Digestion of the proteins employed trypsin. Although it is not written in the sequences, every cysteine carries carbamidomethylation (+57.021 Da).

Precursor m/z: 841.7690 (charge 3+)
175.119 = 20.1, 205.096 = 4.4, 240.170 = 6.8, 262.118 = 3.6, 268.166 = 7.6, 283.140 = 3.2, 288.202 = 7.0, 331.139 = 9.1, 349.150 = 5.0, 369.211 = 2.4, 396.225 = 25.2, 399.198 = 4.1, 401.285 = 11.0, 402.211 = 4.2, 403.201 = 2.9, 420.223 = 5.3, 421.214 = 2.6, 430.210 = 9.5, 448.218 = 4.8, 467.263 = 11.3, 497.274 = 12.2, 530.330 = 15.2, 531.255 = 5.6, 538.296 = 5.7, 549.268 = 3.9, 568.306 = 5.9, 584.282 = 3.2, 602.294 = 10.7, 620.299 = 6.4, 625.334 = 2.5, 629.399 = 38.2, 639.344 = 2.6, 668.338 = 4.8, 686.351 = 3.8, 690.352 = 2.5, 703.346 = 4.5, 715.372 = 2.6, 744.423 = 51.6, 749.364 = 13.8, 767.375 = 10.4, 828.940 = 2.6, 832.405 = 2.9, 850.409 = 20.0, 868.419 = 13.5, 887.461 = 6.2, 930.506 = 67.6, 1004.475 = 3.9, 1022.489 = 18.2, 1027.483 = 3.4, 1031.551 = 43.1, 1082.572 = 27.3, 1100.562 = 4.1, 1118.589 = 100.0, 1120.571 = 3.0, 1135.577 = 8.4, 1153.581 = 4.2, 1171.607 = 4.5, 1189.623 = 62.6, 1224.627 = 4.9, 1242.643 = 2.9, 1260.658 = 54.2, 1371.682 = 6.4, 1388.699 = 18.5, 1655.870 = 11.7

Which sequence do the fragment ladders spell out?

Given a precursor m/z of 841.7690 and a charge of 3+, the neutral mass equals 2522.285 Da.

Reading from the C-terminal end, the y series starts at water plus a proton (19.018):
y1 175.119: +156.101 = R
y2 288.202: +113.083 = L/I
y3 401.285: +113.083 = L/I
y4 530.330: +129.045 = E
y5 629.399: +99.069 = V
y6 744.423: +115.024 = D
y7 930.506: +186.083 = W
y8 1031.551: +101.045 = T
y9 1118.589: +87.038 = S
y10 1189.623: +71.034 = A
y11 1260.658: +71.035 = A
y12 1388.699: +128.041 = Q
y? 1655.870: +267.171 = an unassigned stretch
Delta mass, final y ion to intact peptide (MH+): 867.42 = an unassigned stretch

The b ladder begins at 1.007 (a proton) and is read from the N-terminus:
b2 205.096: +204.089 = possibly F + G
b3 262.118: +57.022 = G
b4 349.150: +87.032 = S
b5 448.218: +99.068 = V
b6 549.268: +101.050 = T
b7 620.299: +71.031 = A
b8 767.375: +147.076 = F
b9 868.419: +101.044 = T
b11 1022.489: +154.070 = possibly G + P
b12 1135.577: +113.088 = L/I

From these steps alone: [gap 204.089]GSVTAFT[gap 154.070]LQAASTWDVELLR. Mass does not tell L from I, so L stands for either.

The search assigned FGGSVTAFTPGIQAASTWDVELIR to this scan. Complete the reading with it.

204.089 Da is FG, whose residues add up to 204.090.
154.070 Da is PG, whose residues add up to 154.074.
Whole peptide: calculated 2522.281 Da, measured 2522.285.

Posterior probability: 99%
Ions assigned:
175.119 y(1)
205.096 b(2)
262.118 b(3)
268.166 int. PGI
288.202 y(2)
331.139 b(4)-H2O
349.150 b(4)
369.211 int. TPGI
396.225 int. PGIQ
401.285 y(3)
420.223 a(5)
430.210 b(5)-H2O
448.218 b(5)
467.263 int. PGIQA
530.330 y(4)
531.255 b(6)-H2O
538.296 int. PGIQAA
549.268 b(6)
602.294 b(7)-H2O
620.299 b(7)
629.399 y(5)
686.351 y(12)-NH3++
744.423 y(6)
749.364 b(8)-H2O
767.375 b(8)
850.409 b(9)-H2O
868.419 b(9)
930.506 y(7)
1004.475 b(11)-H2O
1022.489 b(11)
1031.551 y(8)
1100.562 y(9)-H2O
1118.589 y(9)
1135.577 b(12)
1171.607 y(10)-H2O
1189.623 y(10)
1242.643 y(11)-H2O
1260.658 y(11)
1371.682 y(12)-NH3
1388.699 y(12)
1655.870 y(15)